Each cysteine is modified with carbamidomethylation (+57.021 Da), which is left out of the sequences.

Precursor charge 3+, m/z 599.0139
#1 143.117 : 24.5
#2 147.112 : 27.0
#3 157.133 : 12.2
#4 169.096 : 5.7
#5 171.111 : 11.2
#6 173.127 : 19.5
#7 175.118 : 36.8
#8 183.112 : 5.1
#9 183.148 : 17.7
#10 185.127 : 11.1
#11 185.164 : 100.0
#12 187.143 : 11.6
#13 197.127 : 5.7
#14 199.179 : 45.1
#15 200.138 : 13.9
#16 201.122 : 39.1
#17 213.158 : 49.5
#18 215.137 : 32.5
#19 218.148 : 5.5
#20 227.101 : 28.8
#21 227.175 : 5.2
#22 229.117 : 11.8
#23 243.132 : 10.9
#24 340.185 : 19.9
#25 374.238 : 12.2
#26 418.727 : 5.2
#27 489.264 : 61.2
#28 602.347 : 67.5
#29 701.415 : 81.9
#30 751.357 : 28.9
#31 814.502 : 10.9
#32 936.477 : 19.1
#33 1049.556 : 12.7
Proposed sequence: LVPELAEQTIVLN[+0.9840]GVAK
Probability correct: 99%
Formula: C81H139N19O26; Calculated monoisotopic mass: 1794.0139 Da; Matched intensity: 76%; Bonds covered: 8 of 16; Precursor neutral mass: 1794.020 Da
Annotated peaks: 185.164 (a2); 701.415 (y7); 602.347 (y6); 489.264 (y5); 213.158 (b2); 201.122 (y2-17); 215.137 (int. TI); 227.101 (int. PE); 147.112 (y1); 143.117 (int. VA-28); 340.185 (int. PEL); 200.138 (y2-18); 157.133 (int. LA-28); 374.238 (y4); 229.117 (int. LN[+0.9840]); 187.143 (int. TI-28); 171.111 (int. VA); 185.127 (int. LA); 243.132 (int. EL); 814.502 (y8); 197.127 (int. VP); 218.148 (y2)

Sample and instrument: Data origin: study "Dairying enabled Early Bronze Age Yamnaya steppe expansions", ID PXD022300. The sample: organism: Homo sapiens; material: dental calculus (ancient). The protein sample was treated with trypsin for digestion. Note that the instrument was Q Exactive HF.